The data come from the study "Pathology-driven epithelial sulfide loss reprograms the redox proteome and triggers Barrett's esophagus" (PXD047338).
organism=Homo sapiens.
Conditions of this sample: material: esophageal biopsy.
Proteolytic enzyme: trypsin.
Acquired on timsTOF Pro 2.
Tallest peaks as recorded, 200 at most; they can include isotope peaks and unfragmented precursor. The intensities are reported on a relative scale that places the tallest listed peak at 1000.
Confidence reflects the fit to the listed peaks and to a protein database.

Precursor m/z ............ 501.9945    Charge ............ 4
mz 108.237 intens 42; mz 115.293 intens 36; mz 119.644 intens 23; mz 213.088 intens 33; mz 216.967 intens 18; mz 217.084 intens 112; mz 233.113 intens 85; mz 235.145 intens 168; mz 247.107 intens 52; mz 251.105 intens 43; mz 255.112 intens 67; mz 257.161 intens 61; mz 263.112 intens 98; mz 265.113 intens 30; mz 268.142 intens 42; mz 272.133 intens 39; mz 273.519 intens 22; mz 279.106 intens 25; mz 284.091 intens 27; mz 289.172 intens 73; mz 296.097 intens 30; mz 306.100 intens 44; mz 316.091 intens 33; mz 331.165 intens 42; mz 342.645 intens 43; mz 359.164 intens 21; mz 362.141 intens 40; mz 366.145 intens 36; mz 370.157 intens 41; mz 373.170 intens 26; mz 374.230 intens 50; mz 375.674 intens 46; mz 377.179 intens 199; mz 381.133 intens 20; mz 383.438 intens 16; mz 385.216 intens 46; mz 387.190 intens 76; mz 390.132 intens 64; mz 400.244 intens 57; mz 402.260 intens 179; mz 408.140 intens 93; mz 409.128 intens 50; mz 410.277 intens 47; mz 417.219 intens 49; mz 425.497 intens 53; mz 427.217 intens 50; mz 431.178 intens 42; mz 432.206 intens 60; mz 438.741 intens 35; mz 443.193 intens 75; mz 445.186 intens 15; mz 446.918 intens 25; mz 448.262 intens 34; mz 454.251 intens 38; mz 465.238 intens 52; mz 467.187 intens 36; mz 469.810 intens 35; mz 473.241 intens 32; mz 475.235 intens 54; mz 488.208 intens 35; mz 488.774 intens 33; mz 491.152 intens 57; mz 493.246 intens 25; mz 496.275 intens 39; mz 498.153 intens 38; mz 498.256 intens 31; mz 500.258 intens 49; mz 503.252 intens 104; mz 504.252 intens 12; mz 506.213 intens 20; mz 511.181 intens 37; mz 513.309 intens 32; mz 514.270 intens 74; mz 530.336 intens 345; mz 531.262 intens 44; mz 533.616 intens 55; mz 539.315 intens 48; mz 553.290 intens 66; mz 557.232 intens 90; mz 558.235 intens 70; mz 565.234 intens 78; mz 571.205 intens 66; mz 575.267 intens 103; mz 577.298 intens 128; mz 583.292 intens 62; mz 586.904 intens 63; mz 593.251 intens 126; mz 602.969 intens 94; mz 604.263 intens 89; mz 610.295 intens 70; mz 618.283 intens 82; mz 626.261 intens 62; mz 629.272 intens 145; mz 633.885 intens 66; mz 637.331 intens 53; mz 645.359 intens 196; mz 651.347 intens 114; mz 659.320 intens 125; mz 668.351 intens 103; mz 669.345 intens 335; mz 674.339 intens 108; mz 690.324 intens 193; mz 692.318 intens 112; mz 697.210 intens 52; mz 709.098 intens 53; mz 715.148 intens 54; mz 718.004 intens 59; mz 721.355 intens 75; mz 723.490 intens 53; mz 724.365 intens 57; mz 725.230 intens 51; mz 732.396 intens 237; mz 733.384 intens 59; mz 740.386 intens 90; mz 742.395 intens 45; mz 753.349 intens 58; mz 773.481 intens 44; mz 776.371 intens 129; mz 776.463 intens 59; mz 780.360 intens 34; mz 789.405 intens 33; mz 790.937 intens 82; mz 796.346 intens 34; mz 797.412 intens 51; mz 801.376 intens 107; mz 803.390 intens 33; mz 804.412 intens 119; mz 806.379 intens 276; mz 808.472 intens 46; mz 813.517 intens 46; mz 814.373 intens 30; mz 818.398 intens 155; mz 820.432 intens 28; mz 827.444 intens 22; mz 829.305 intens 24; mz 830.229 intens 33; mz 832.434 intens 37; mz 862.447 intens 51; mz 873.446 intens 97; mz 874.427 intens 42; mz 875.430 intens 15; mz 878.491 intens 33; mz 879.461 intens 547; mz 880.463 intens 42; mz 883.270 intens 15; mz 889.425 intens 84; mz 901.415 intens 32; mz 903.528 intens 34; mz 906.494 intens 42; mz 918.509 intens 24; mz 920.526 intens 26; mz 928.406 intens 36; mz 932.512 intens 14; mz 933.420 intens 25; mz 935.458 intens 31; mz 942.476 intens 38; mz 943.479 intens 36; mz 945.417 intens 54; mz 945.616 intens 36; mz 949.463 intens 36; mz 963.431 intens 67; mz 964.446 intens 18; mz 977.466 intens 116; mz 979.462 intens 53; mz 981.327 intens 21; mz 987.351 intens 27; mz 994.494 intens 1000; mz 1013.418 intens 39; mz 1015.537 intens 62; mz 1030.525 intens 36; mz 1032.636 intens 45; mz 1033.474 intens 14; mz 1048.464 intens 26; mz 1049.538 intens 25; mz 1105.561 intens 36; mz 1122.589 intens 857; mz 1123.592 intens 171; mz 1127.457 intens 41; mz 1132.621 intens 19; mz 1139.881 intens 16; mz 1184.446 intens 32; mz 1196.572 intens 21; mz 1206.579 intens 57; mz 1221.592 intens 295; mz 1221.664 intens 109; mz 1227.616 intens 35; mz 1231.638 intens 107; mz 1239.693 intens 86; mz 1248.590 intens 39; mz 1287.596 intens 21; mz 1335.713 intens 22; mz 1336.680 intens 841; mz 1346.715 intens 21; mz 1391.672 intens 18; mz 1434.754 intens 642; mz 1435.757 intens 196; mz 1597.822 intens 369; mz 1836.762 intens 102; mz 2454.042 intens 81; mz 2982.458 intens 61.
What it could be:
* YDEYVNVKDFSDKINR: secure, 99%
Mods: none; Elemental formula: C89H133N23O30; Share of listed intensity explained: 35%; Backbone bonds with an ion: 10 of 15; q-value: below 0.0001; Species: Homo sapiens; Observed mass: 2003.949 Da; Residues whose order the peaks leave open: Y1-E3, K13-R16
Fragment annotation:
a2 251.105
y4-NH3^2 257.161
y2-NH3 272.133
int YVN 377.179
y3-NH3 385.216
b3-H2O 390.132
b3 408.140
y4-NH3 513.309
y4 530.336
y9-NH3^2 553.290
b4 571.205
y5 645.359
y11^2 668.351
y6 732.396
y7-NH3 862.447
y7 879.461
y7 iso1 880.463
y8-NH3 977.466
y8 994.494
y9-NH3 1105.561
y9 1122.589
y9 iso1 1123.592
y10 1221.664
y11 1335.713
y12 1434.754
y12 iso1 1435.757
y13 1597.822